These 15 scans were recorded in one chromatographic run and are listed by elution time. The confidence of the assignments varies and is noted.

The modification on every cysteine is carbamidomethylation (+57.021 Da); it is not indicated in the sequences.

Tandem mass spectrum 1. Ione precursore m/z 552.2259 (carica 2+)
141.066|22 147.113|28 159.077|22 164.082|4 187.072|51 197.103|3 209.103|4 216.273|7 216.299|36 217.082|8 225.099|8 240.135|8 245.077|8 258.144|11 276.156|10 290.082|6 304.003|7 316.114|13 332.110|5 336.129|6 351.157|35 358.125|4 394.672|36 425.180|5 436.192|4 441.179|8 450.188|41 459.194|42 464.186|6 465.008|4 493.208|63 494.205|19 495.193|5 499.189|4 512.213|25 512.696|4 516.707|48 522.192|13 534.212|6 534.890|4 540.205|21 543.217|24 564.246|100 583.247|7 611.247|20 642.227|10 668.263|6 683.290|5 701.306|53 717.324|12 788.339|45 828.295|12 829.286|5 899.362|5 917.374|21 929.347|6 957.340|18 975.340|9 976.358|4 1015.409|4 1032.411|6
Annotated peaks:
ion	m/z
y1	147.113
y2	276.156
y3	436.192
y7	917.374
b5	668.263
b6	828.295
b7	957.340
y2-H2O	258.144
y7-H2O	899.362
a7	929.347
precursor-H2O++	543.217
First choice: WSCPHCEK (prob. 0.30); or another sequence or form (prob. 0.70)

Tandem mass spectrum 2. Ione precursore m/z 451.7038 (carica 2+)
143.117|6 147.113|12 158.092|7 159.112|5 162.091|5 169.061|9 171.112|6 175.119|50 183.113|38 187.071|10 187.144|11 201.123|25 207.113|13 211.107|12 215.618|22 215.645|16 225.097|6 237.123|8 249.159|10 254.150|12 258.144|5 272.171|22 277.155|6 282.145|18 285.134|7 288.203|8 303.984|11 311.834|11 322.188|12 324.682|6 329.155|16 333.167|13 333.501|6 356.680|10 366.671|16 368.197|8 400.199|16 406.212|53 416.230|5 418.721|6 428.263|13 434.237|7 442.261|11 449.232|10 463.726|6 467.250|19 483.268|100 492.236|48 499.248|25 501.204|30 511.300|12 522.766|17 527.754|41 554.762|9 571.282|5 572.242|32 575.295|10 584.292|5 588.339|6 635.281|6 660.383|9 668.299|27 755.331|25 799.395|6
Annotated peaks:
ion	m/z
y1	175.119
y5	668.299
y6	755.331
y1-NH3	158.092
a2	207.113
First choice: FSSENYR (prob. 0.90)
Molecular formula: C39H55N11O14 | Cleavages seen: 3 of 6

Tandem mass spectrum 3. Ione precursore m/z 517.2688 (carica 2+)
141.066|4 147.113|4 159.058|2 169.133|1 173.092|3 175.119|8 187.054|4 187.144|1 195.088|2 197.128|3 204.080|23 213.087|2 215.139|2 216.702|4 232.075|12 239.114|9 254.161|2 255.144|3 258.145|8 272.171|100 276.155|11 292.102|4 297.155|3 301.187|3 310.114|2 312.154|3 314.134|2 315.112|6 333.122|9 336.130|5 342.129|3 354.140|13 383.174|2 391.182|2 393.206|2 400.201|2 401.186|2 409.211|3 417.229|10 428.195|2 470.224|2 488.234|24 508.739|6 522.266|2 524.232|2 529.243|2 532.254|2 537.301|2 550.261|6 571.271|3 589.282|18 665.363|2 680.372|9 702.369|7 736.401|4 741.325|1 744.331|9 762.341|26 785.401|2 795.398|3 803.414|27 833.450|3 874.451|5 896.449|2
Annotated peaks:
ion	m/z
y1	147.113
y4	537.301
y5	665.363
y6	736.401
y7	833.450
y7++	417.229
y2-NH3	258.145
a2	173.092
First choice: EAPAQVYQK (prob. 0.90)
Molecular formula: C46H72N12O15 | Cleavages seen: 5 of 8
Probable co-eluting peptide: HTDPVPDPR, 2+, precursor 517.26. Ions: y1 175.119, b2 239.114, y2 272.171, b3 354.140, b5 550.261, y6 680.372, b7 762.341, y7 795.398, y8 896.449

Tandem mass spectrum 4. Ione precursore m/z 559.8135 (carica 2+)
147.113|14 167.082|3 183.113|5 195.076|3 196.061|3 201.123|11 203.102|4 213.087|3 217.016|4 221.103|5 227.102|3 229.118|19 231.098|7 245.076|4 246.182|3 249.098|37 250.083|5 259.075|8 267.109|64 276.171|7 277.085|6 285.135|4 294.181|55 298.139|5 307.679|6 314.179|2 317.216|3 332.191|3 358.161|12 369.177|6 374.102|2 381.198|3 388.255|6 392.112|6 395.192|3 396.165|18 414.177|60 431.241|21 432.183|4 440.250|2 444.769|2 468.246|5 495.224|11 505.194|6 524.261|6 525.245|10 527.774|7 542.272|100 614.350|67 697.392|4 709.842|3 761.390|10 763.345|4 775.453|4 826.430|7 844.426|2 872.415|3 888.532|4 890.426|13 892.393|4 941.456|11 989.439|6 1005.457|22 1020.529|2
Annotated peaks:
ion	m/z
y1	147.113
y6	775.453
y7	888.532
y7++	444.769
b2	231.098
b7	844.426
b2-H2O	213.087
a2	203.102
First choice: TEISHYLKK (prob. 0.90)
Molecular formula: C51H83N13O15 | Cleavages seen: 4 of 8

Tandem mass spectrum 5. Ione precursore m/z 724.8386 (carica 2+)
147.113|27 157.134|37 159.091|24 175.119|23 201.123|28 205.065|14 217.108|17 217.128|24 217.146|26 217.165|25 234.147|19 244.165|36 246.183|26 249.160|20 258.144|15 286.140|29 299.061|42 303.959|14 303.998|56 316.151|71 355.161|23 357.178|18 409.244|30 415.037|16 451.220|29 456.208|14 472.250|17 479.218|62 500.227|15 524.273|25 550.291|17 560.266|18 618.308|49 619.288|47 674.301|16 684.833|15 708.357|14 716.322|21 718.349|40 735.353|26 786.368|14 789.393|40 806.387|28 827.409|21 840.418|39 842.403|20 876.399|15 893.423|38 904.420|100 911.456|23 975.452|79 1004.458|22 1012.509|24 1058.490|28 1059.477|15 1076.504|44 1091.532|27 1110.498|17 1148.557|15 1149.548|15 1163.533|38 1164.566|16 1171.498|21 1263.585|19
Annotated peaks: none made
First choice: unassigned

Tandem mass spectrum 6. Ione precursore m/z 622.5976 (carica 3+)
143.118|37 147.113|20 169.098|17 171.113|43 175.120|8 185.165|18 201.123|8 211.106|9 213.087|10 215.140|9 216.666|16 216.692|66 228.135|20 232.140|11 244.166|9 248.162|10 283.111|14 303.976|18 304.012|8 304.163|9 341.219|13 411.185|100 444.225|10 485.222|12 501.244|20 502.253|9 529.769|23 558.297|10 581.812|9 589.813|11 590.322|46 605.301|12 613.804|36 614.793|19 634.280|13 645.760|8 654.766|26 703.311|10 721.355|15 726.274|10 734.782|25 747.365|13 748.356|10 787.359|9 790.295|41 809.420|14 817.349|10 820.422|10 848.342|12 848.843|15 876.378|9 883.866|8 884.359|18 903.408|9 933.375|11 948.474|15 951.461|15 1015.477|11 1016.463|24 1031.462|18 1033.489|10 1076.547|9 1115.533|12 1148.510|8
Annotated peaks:
ion	m/z
y1	175.120
y3	485.222
y10++	654.766
y11++	734.782
y13++	848.342
y14++	883.866
b2	171.113
y10-H2O++	645.760
y11-NH3++	726.274
y12-NH3++	790.295
a2	143.118
y13++ isotope	848.843
First choice: VAVQCPSEHEEDM[Oxidation]YR (prob. 0.90)
Molecular formula: C76H116N22O29S2 | Cleavages seen: 6 of 14

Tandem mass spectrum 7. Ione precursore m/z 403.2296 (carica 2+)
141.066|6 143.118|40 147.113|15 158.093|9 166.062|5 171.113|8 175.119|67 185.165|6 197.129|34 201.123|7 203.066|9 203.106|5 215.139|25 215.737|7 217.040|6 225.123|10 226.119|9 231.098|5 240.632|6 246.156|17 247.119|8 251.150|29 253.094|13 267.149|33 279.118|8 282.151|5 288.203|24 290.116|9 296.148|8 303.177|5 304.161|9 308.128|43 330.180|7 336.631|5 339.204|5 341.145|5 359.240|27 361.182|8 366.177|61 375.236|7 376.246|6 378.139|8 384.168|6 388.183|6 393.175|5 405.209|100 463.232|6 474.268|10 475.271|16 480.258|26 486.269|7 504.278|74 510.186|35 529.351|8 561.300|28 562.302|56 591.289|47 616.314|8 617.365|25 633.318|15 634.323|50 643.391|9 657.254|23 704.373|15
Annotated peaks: none made
First choice: unassigned
A peptide near this m/z would explain some peaks: IHDPQLVTER, 3+, precursor 403.22. Ions: y1 175.119, b2 251.150, y2 304.161, b3 366.177, y3 405.209, b4 463.232, y4 504.278, b5 591.289, y5 617.365, b6 704.373

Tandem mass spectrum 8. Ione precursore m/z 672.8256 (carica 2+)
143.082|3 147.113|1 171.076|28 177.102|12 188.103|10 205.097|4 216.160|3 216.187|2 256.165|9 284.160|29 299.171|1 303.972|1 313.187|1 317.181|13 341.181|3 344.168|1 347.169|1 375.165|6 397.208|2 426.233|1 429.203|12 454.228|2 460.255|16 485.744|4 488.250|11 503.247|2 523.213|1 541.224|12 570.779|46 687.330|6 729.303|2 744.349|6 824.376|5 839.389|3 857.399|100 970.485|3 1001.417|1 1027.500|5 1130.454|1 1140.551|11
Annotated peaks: none made
First choice: unidentified

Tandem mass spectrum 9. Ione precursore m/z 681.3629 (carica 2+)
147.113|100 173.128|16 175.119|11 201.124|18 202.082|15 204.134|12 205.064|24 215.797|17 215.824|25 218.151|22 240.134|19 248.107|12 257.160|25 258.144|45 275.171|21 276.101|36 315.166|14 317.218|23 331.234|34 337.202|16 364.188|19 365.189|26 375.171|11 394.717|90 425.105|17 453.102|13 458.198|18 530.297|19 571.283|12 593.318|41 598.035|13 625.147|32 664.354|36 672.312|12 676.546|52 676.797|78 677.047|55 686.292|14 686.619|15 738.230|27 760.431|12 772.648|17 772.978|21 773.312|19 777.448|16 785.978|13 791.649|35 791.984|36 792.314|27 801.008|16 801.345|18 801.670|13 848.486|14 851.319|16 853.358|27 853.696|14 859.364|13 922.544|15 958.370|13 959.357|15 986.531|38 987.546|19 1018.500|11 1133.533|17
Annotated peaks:
ion	m/z
y1	175.119
y5	593.318
y6	664.354
y7	777.448
y8	848.486
a2	201.124
First choice: LDVGEAIAPPSHR (prob. 0.90)
Molecular formula: C59H96N18O19 | Cleavages seen: 5 of 12

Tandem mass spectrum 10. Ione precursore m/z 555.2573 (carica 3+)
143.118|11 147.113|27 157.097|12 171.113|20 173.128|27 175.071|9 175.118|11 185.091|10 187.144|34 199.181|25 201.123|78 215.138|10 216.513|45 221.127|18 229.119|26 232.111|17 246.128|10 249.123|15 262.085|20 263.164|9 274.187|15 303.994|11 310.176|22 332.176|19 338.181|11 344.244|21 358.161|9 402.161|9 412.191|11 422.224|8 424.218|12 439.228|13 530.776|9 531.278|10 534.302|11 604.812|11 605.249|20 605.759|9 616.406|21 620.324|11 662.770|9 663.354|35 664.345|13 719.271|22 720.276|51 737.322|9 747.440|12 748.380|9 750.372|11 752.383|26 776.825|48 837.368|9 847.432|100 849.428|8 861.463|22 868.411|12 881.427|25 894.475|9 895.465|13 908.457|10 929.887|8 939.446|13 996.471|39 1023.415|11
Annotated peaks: none made
First choice: no peptide assigned

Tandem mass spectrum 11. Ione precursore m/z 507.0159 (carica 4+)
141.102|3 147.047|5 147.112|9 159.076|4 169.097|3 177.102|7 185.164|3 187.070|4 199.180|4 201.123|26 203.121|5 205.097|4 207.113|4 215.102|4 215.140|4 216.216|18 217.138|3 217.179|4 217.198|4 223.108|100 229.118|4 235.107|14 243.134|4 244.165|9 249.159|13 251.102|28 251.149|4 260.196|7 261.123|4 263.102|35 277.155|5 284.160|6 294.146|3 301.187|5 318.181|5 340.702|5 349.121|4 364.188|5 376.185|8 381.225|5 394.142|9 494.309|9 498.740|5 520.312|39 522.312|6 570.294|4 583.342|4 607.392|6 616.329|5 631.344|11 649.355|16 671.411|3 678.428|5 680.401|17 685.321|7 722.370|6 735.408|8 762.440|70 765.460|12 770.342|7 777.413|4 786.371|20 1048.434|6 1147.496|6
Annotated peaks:
ion	m/z
y1	147.112
y2	244.165
y3	381.225
y4	494.309
y5	607.392
y6	678.428
y7	765.460
b2	215.102
b10	1147.496
First choice: VDYPRNESGEISAIIHPK (prob. 0.90)
Molecular formula: C89H141N25O29 | Cleavages seen: 9 of 17
Probable co-eluting peptide: SYLEPYLK, 2+, precursor 506.77. Ions: b2 251.102, y2 260.196, b3 364.188, y4 520.312, y5 649.355, y6 762.440

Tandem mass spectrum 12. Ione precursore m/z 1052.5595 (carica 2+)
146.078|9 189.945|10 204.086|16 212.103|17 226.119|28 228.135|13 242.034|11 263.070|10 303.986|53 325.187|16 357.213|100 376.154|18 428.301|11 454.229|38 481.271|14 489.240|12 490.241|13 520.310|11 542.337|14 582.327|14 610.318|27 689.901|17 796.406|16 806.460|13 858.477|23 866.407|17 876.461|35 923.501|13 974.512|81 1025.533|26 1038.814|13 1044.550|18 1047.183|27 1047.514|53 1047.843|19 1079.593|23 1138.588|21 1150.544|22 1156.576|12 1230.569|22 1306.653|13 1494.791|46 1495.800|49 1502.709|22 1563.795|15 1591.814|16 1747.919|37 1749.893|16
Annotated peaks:
ion	m/z
y3	357.213
y5	542.337
y10	1025.533
y11	1156.576
y14	1494.791
y18++	974.512
b5	481.271
b6	610.318
b10	1079.593
b17	1747.919
a6	582.327
internal PNL	325.187
internal PNLE	454.229
y14 isotope	1495.800
First choice: GVPNLEPIKMPEAGEGKPQI (prob. 0.90)
Molecular formula: C93H154N24O29S | Cleavages seen: 7 of 19

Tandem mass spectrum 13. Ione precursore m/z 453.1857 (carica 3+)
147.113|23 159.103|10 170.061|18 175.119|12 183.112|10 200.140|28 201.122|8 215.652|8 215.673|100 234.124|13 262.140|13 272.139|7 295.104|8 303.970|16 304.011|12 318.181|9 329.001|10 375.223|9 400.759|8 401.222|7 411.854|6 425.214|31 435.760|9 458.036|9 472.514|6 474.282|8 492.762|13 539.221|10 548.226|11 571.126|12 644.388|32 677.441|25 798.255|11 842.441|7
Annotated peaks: none made
First choice: unidentified

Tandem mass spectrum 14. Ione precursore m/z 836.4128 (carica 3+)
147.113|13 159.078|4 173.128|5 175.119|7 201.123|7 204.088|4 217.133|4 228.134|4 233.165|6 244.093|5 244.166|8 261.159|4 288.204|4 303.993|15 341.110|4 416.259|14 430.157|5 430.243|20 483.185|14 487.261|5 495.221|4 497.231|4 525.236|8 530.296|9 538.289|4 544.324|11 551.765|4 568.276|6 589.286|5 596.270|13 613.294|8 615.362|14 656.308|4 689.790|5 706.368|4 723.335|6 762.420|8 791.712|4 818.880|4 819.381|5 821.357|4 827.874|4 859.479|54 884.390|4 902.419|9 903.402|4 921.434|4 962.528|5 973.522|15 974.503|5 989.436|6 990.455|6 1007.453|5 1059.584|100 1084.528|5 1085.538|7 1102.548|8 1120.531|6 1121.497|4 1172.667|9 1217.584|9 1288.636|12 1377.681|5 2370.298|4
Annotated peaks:
ion	m/z
y1	175.119
y2	288.204
y4	416.259
y5	544.324
y6	615.362
y7	762.420
y8	859.479
y8++	430.243
y9	973.522
y9++	487.261
y10	1102.548
y11	1217.584
y12	1288.636
b9	821.357
b11	1007.453
b12	1120.531
y10-NH3	1085.538
b10-H2O	902.419
b10-NH3	903.402
b11-H2O	989.436
internal ADEN	430.157
First choice: VSNGAGTM[Oxidation]SVSLVADENPFAQGALR (prob. 0.99)
Molecular formula: C105H171N31O38S | Cleavages seen: 14 of 24

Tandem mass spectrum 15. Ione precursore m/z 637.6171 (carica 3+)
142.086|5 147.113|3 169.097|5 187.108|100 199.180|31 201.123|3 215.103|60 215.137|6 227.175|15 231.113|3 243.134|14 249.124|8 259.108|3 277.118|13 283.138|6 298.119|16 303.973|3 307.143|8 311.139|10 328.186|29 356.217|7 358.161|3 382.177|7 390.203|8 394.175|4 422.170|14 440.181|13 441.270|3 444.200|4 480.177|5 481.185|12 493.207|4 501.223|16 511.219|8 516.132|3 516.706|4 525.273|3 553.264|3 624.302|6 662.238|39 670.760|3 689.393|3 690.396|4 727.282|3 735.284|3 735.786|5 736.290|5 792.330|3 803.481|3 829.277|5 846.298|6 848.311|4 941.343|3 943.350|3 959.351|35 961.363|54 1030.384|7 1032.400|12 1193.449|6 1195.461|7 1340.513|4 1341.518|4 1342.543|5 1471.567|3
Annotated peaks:
ion	m/z
y1	147.113
y12++	735.786
y13++	792.330
b2	215.103
b3	328.186
b4	441.270
y12-NH3++	727.282
a2	187.108
y12++ isotope	736.290
First choice: DVILQDDDVECTMTEK (prob. 0.90)
Molecular formula: C77H127N19O33S2 | Cleavages seen: 4 of 15

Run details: The sample material stems from Bos taurus. Sample conditions: material: testes parenchyma. The peptides come from proteins digested with trypsin. For these measurements the instrument was Q Exactive and fragmentation was done by HCD.